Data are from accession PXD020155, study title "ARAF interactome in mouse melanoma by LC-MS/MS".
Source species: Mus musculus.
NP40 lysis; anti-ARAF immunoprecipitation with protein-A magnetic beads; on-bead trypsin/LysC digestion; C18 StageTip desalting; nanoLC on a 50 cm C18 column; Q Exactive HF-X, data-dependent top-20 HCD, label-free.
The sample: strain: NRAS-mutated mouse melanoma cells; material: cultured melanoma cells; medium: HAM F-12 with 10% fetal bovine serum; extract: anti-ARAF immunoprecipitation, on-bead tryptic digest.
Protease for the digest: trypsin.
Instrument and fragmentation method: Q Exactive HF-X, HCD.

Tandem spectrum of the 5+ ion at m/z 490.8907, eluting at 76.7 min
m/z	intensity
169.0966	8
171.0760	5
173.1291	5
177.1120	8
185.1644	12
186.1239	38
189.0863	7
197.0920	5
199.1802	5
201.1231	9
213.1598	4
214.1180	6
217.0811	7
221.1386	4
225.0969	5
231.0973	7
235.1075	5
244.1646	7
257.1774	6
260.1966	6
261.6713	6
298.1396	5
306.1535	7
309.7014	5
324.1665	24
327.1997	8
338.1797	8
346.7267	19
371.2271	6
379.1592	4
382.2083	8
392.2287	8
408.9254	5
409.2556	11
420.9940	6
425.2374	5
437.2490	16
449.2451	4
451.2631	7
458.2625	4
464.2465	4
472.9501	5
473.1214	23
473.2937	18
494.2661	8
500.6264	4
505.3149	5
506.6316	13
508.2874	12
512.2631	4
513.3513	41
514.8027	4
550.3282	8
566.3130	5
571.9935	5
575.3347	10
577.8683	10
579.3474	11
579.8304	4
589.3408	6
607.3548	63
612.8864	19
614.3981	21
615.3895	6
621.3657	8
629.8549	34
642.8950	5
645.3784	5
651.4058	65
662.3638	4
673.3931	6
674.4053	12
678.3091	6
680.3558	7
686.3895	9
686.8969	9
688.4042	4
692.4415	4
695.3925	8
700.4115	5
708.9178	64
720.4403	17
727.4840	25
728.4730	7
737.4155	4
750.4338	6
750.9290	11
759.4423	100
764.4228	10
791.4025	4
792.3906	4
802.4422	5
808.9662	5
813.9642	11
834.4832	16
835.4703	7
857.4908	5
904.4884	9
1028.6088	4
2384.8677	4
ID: VSHLLGINVTDFTRGILTPRIK
Certainty: confident, 99%
PTMs: none
Elemental formula: C111H188N32O30
Error: +0.1 ppm
Matched intensity: 59%
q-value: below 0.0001
From protein: Myosin-9 (Myh9, Q8VDD5)
Protein positions: 374-395
Taxon: Mus musculus
Observed mass: 2449.417 Da
Order not shown by the fragments: V1-H3, T13-I16, P19-R20, I21-K22
Interpreted peaks:
- 169.0966: b2-18
- 173.1291: internal-VT-28
- 186.1239: internal-NV-28
- 189.0863: internal-TD-28
- 201.1231: internal-VT
- 214.1180: internal-NV
- 217.0811: internal-TD
- 225.0969: internal-SH
- 257.1774: y4(2+)
- 260.1966: y2
- 306.1535: b3-18
- 324.1665: b3
- 327.1997: internal-INV
- 338.1797: internal-SHL
- 409.2556: a4
- 437.2490: b4
- 451.2631: internal-SHLL
- 472.9501: y12(3+)
- 506.6316: y13(3+)
- 513.3513: y4
- 550.3282: b5
- 566.3130: b11-18(2+)
- 577.8683: y10(2+)
- 589.3408: b6-18
- 607.3548: b6
- 614.3981: y5
- 642.8950: y11-17(2+)
- 651.4058: y11(2+)
- 692.4415: a7
- 700.4115: y12-17(2+)
- 708.9178: y12(2+)
- 720.4403: b7
- 727.4840: y6
- 750.4338: y13-18(2+)
- 750.9290: y13-17(2+)
- 759.4423: y13(2+)
- 834.4832: b8
- 857.4908: y15-17(2+)